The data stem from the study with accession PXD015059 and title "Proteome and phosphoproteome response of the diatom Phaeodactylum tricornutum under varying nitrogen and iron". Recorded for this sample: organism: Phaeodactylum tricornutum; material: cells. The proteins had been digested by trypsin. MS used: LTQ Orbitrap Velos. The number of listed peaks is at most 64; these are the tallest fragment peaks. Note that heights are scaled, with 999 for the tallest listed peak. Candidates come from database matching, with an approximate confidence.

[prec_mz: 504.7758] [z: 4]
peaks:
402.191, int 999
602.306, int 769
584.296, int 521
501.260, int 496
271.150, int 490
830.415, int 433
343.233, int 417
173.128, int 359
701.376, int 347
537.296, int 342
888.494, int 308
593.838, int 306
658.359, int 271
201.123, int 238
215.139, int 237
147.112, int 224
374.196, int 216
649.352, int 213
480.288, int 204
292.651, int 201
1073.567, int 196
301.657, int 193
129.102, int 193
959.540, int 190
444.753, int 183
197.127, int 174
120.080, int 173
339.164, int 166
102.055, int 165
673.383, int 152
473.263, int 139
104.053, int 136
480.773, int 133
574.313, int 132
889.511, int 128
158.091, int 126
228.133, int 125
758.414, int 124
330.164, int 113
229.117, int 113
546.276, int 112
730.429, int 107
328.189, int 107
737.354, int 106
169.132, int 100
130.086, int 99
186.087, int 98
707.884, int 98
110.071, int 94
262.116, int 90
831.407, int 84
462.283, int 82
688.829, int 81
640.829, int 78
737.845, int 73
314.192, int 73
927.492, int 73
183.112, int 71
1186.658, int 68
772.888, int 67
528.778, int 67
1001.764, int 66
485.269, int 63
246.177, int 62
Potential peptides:
1. RNMVTVELNAGTLHHPVK [secure]
Elemental formula: C87H146N28O25S
Precursor error: +0.3 ppm
Matched intensity: 87%
Order not shown by the fragments: R1-N2, G11-T12, L13-H14
Ions assigned:
  402.191 b(3)
  602.306 b(5)
  584.296 b(5)-H2O
  501.260 b(4)
  271.150 b(2)
  830.415 b(7)
  343.233 y(3)
  173.128 internal VT-CO
  701.376 b(6)
  537.296 y(10)^2
  888.494 y(8)
  593.838 y(11)^2
  658.359 y(12)^2
  201.123 internal VT
  215.139 internal TL
  147.112 y(1)
  374.196 a(3)
  649.352 y(12)-H2O^2
  480.288 y(4)
  292.651 b(5)-H2O^2
  1073.567 y(10)
  301.657 b(5)^2
  129.102 y(1)-H2O
  959.540 y(9)
  444.753 y(8)^2
  197.127 internal PV
  102.055 E immonium
  673.383 a(6)
  473.263 a(4)
  104.053 M immonium
  574.313 a(5)
  158.091 internal NA-CO
  228.133 internal LN
  758.414 y(14)^2
  330.164 internal TVE
  229.117 internal VE
  730.429 y(6)
  169.132 internal PV-CO
  130.086 y(1)-NH3
  186.087 internal NA
  707.884 y(13)^2
  110.071 H immonium
  462.283 y(4)-H2O
  183.112 internal VT-H2O
  1186.658 y(11)
  528.778 y(10)-NH3^2
  246.177 y(2)